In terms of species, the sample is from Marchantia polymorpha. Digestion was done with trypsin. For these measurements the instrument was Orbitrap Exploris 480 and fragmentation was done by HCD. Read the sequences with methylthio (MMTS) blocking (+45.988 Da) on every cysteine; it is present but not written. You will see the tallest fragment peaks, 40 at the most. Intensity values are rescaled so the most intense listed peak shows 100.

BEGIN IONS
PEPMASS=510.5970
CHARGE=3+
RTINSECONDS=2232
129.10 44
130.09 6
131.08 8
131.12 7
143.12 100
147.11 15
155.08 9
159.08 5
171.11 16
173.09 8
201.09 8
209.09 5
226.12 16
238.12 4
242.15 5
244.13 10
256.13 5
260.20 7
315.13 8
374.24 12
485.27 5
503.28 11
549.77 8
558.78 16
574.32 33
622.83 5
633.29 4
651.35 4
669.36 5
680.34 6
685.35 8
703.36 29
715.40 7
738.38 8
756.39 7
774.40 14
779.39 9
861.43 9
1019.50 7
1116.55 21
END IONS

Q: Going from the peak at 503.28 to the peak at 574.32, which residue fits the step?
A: Gap 71.04: alanine (A), residue mass 71.04.

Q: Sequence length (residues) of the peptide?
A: 15 residues.

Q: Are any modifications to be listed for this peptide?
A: No modification to report.

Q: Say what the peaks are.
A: {"147.11": "y1 +K", "260.20": "y2 +L", "374.24": "y3 +N", "503.28": "y4 +E", "574.32": "y5 +A", "703.36": "y6 +E", "774.40": "y7 +A", "861.43": "y8 +S", "1019.50": "y10 +GT", "1116.55": "y11 +P", "558.78": "y11++", "622.83": "y12++ +K", "680.34": "y13++ +D", "171.11": "b2 +GL", "669.36": "b7", "756.39": "b8 +S", "129.10": "y1-H2O", "130.09": "y1-NH3", "485.27": "y4-H2O", "685.35": "y6-H2O", "549.77": "y11-H2O++", "651.35": "b7-H2O", "738.38": "b8-H2O", "143.12": "a2", "131.08": "int GT-CO", "155.08": "int PG", "159.08": "int GT", "173.09": "int AE-CO", "201.09": "int AE", "238.12": "int PGT-H2O", "244.13": "int DK", "256.13": "int PGT", "315.13": "int AEN"}

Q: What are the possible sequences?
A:
  GLDKPGTSAEAENLK (firm, 99%)